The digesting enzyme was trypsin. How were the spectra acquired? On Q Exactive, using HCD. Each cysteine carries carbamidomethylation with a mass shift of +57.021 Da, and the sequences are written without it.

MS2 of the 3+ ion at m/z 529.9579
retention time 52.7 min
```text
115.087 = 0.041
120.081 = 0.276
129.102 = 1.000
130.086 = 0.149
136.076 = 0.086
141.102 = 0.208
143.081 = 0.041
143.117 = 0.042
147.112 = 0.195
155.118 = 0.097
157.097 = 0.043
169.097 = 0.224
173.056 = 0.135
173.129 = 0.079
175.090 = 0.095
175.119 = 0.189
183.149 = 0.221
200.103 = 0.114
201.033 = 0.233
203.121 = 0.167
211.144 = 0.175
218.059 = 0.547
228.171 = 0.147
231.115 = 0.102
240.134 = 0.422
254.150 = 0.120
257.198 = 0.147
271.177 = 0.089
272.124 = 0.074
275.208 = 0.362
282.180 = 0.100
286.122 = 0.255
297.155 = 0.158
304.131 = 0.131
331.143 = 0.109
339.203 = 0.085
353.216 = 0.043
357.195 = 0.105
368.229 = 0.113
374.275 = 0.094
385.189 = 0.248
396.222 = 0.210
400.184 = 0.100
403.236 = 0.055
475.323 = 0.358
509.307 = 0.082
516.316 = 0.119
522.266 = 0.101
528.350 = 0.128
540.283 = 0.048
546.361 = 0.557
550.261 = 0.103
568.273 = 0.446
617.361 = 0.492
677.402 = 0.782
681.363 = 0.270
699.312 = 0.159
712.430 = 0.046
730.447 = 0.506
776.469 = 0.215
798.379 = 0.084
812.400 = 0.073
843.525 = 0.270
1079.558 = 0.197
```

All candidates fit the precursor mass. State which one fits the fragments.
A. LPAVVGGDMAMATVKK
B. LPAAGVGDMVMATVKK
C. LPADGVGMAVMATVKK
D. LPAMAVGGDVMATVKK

Option B. Count the b and y ions that match: 9 for A, 15 for B, 11 for C and 11 for D.

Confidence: 0.99
Explained peaks: 129.102 y1-H2O, 677.402 y6, 546.361 y5, 240.134 internal PAA, 275.208 y2, 475.323 y4, 286.122 internal MAT-H2O, 183.149 a2, 776.469 y7, 396.222 internal PAAGV, 1079.558 y10, 147.112 y1, 211.144 b2, 297.155 internal PAAG, 130.086 y1-NH3, 257.198 y2-H2O, 304.131 internal MAT, 528.350 y5-H2O, 200.103 internal AAG, 282.180 b3, 374.275 y3, 339.203 y6^2+, 509.307 b6, 272.124 internal VGD, 812.400 b9, 540.283 y10^2+, 353.216 b4
Probable second peptide in the scan: GCILTLVER [z=2] - 175.119 y1, 218.059 b2, 331.143 b3, 516.316 y4, 617.361 y5, 730.447 y6, 843.525 y7